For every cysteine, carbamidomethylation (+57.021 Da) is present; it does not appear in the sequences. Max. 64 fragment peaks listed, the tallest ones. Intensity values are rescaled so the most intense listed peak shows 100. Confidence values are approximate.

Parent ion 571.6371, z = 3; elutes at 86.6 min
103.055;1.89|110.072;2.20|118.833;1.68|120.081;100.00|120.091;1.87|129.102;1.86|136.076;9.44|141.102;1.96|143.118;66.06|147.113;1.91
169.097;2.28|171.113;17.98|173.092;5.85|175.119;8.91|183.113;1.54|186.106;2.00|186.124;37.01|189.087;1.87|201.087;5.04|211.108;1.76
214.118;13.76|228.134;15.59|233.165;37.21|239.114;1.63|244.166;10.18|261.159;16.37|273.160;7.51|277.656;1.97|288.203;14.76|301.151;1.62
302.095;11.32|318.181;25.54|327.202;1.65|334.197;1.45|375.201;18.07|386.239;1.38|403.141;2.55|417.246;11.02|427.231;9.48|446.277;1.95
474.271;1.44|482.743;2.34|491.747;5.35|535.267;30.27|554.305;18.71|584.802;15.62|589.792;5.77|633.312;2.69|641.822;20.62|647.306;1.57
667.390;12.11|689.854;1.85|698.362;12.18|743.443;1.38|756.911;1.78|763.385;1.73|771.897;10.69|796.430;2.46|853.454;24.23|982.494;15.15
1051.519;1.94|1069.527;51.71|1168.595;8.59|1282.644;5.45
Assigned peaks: 175.119: y1 +R, 288.203: y2 +L, 417.246: y3 +E, 554.305: y4 +H, 277.656: y4^2, 667.390: y5 +L, 334.197: y5^2, 796.430: y6 +E, 853.454: y7 +G, 427.231: y7^2, 982.494: y8 +E, 491.747: y8^2, 1069.527: y9 +S, 535.267: y9^2, 1168.595: y10 +V, 584.802: y10^2, 1282.644: y11 +N, 641.822: y11^2, 698.362: y12^2 +L, 771.897: y13^2 +F, 171.113: b2 +GI, 318.181: b3 +F, 482.743: y8-H2O^2, 1051.519: y9-H2O, 633.312: y11-NH3^2, 689.854: y12-NH3^2, 763.385: y13-NH3^2, 143.118: a2, 186.124: int NV-CO, 214.118: int NV, 228.134: int LN, 233.165: int IF-CO, 261.159: int IF, 301.151: int NVS, 327.202: int LNV, 375.201: int FLN, 474.271: int FLNV, 110.072: immonium H, 120.081: immonium F
Leading candidate: GIFLNVSEGELHELR (prob. 99%)
Elemental formula: C76H121N21O24 | Monoisotopic mass: 1711.8893 Da | Explained intensity: 88% | Backbone bonds with an ion: 13 of 14 | Neutral mass: 1711.889 Da | Order not fixed by the main ion series: G1-I2

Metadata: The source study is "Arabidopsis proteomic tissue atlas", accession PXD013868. organism=Arabidopsis thaliana. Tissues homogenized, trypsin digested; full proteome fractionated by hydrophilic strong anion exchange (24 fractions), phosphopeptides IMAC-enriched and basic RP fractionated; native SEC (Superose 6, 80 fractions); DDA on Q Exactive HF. Recorded for this sample: strain: Columbia-0; genotype: wild type. Digestion of the proteins employed trypsin. Data were collected with HCD fragmentation on Q Exactive HF.